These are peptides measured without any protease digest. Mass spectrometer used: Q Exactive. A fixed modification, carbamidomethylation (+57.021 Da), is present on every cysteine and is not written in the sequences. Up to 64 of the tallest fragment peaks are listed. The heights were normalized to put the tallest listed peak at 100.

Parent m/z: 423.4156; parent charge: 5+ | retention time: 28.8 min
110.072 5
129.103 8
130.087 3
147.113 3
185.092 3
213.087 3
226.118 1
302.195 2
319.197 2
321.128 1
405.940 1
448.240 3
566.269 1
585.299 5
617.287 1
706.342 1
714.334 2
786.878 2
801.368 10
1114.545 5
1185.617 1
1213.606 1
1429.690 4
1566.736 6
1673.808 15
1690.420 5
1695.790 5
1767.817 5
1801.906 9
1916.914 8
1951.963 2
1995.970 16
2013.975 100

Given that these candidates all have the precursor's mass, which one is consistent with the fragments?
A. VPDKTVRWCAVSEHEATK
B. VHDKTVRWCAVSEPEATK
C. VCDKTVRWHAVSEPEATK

A, peptide VPDKTVRWCAVSEHEATK. b and y ions that find a matching peak: 13 for A, 4 for B and 4 for C.

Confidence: 99%
Peak annotations:
2013.975	y17
1995.970	y17-18
1673.808	y14
801.368	y7
1801.906	y15
129.103	y1-18
1916.914	y16
110.072	imm(H)
585.299	y5
130.087	y1-17
448.240	y4
185.092	internal-PD-28
147.113	y1
213.087	internal-PD
319.197	y3
714.334	y6
786.878	y13^2
1185.617	a10
1213.606	b10
566.269	y10^2